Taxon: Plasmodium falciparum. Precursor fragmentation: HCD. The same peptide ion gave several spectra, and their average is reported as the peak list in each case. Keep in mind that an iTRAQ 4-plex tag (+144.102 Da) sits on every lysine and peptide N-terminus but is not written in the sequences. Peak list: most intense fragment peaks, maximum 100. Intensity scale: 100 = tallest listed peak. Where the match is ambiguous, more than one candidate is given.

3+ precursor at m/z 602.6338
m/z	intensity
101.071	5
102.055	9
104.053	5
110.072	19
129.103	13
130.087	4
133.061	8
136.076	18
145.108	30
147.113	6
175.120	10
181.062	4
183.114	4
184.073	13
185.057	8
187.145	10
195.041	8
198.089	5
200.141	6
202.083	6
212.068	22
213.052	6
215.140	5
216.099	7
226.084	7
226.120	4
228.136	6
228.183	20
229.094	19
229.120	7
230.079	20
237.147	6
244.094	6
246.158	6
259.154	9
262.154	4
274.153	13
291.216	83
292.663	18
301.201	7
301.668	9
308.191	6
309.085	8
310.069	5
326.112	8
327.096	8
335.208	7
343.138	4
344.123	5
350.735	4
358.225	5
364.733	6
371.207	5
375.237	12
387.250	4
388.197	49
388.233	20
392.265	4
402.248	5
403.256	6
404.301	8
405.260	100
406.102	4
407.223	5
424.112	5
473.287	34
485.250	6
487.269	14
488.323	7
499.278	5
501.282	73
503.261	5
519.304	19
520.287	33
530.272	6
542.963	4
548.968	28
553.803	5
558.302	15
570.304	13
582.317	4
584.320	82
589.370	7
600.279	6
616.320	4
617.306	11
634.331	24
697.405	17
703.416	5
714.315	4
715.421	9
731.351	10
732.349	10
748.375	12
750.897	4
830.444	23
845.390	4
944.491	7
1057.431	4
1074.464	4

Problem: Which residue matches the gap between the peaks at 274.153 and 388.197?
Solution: The match is asparagine (N): gap 114.044, residue mass 114.043.

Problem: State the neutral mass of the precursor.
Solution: Result 1804.880 Da; calc: (m/z − 1.00728) × 3.

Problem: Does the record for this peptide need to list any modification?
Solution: No, nothing to report.

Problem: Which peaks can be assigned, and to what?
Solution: 291.216 -> y1 +K, 405.260 -> y2 +N, 520.287 -> y3 +D, 634.331 -> y4 +N, 748.375 -> y5 +N, 274.153 -> b1 +E, 388.197 -> b2 +N, 501.282 -> b3 +I, 715.421 -> b5 +TI, 830.444 -> b6 +D, 944.491 -> b7 +N, 387.250 -> y2-H2O, 388.233 -> y2-NH3, 503.261 -> y3-NH3, 616.320 -> y4-H2O, 617.306 -> y4-NH3, 731.351 -> y5-NH3, 845.390 -> y6-NH3, 1074.464 -> y8-NH3, 584.320 -> b4-H2O, 697.405 -> b5-H2O, 246.158 -> a1, 473.287 -> a3, 187.145 -> IT-CO internal, 200.141 -> NI-CO internal, 202.083 -> DN-CO internal, 215.140 -> IT internal, 228.136 -> NI internal, 229.094 -> NN internal, 229.120 -> ID internal, 230.079 -> DN internal, 343.138 -> NNN internal, 344.123 -> DNN internal, 102.055 -> imm(E), 145.108 -> cleaved tag

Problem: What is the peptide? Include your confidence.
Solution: ENITIDNNNNDNK
Match probability: 99%

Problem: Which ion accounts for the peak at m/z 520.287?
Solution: The ion y3 gives the peak at m/z 520.287; it corresponds to the last 3 residues (DNK), charge 1+.

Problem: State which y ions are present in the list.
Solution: y1, y2, y3, y4 and y5.

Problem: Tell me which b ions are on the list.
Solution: b1, b2, b3, b5, b6 and b7.